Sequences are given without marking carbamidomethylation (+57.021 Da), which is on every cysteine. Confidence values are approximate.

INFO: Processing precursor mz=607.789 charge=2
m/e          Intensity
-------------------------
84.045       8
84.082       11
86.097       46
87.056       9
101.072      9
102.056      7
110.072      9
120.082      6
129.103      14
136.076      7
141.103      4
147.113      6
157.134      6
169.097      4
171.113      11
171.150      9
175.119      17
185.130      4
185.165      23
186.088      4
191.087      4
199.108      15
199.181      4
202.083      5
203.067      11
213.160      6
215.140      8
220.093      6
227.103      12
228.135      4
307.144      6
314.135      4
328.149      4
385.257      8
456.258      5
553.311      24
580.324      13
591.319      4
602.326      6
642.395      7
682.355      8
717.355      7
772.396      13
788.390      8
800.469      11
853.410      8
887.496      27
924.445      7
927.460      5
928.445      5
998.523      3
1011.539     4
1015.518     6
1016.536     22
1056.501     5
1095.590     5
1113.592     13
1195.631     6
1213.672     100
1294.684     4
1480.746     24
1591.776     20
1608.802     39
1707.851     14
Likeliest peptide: KVYEAFDAANS
Match probability: 0.90
Runners-up: n/a
Mods: none | Matched intensity: 12% | Bond coverage: 4 of 10 | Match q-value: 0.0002 | From protein: Nucleoid-associated protein Lsr2 (lsr3, A0ABY3Z489) | Protein positions: 96-106 | Measured neutral mass: 1213.563 Da | Order taken from the database: K1-A5, F6-D7, N10-S11
Annotation: 203.067: y2-NH3; 84.082: K-NH3 immonium; 87.056: N immonium; 84.045: E-H2O immonium; 853.410: b7; 102.056: E immonium; 924.445: b8; 136.076: Y immonium; 220.093: y2; 120.082: F immonium; 202.083: y2-H2O; 591.319: b5

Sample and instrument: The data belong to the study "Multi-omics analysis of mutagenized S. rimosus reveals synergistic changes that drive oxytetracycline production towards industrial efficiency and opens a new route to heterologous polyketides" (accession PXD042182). Taxonomy: Streptomyces rimosus subsp. rimosus. Recorded for this sample: material: cells. The digestion used trypsin. MS used: Q Exactive HF. These are deconvoluted peaks, so an ion of higher charge, the precursor included, can appear at its 1+ m/z.